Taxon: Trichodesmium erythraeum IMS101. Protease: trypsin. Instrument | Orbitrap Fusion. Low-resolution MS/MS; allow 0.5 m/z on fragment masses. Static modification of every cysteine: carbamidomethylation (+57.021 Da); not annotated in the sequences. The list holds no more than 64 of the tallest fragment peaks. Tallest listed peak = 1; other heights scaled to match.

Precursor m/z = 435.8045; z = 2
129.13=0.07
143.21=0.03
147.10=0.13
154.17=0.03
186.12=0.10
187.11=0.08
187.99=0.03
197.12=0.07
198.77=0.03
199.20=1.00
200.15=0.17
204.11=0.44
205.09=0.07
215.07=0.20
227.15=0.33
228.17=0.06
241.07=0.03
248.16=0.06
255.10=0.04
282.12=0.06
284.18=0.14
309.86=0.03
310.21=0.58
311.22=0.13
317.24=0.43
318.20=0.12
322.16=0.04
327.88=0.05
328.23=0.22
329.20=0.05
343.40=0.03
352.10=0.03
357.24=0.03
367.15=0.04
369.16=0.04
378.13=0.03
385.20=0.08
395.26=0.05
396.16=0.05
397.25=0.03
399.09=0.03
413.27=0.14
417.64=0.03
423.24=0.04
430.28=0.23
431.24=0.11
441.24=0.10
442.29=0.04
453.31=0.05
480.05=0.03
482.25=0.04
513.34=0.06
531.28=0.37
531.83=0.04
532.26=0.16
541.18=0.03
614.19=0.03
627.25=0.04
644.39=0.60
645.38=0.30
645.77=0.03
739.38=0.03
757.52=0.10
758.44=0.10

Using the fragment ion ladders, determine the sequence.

A precursor at m/z 435.8045 with charge 2+ means a neutral mass of 869.594 Da.

y series, reading in from the C-terminus, initial value water plus a proton (19.018):
y1 147.10: +128.08 = K/Q
y2 204.11: +57.01 = G
y3 317.24: +113.13 = L/I
y4 430.28: +113.04 = L/I
y5 531.28: +101.00 = T
y6 644.39: +113.11 = L/I
y7 757.52: +113.13 = L/I
Taking the last y ion from MH+ leaves 113.08 = L/I

b series (read from the N-terminus; start 1.007, a proton):
b2 227.15: +226.14 = maybe E + P, or L/I + L/I; order not shown
b4 441.24: +214.09 = maybe D + V, or L/I + T; order not shown

The spectrum matches LLLTLLGK, whose calculated mass is 869.595 Da. Caveat: nothing in these steps tells L from I or K from Q.

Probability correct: 99%
Peak assignments:
y1-H2O 129.13
y1 147.10
y2-H2O 186.12
a2 199.20
y2 204.11
b2 227.15
y3 317.24
b3-H2O 322.16
y4-NH3 or a4 413.27
b4-H2O 423.24
y4 430.28
b4 441.24
y5-H2O 513.34
y5 531.28
y6 644.39
y6 13C 645.38
y7 757.52